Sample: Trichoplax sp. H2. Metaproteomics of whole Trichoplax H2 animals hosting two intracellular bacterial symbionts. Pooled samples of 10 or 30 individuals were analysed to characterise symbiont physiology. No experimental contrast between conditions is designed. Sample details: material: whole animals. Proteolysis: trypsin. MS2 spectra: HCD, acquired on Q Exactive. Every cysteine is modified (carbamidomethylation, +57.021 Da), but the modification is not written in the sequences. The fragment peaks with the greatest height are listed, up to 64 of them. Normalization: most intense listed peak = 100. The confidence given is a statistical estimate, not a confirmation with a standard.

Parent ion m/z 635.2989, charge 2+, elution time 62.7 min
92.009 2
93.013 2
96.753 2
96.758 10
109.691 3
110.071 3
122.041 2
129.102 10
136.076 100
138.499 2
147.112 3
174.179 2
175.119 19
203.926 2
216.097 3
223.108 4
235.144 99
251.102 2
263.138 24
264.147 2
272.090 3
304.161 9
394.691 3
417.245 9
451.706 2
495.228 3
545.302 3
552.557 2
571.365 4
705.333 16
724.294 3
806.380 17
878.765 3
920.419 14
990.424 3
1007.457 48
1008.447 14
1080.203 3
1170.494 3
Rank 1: VYSNTCQLER (confidence 99%)
Mods: only the fixed ones
Formula: C52H84N16O19S
Theoretical neutral mass: 1268.5819 Da
Backbone bonds with an ion: 8 of 9
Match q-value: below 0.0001
From protein: Agrin (TRIADDRAFT_57635, B3S003)
Residues: 186-195
Observed mass: 1268.583 Da
Order not shown by the fragments: V1-Y2
Fragment assignments: 175.12 (y1), 304.16 (y2), 417.25 (y3), 545.30 (y4), 705.33 (y5), 806.38 (y6), 920.42 (y7), 1007.46 (y8), 263.14 (b2), 394.69 (y6-H2O^2), 451.71 (y7-H2O^2), 990.42 (y8-NH3), 495.23 (y8-H2O^2), 235.14 (a2), 216.10 (int(NT)), 223.11 (int(YS-CO)), 251.10 (int(YS)), 136.08 (imm(Y))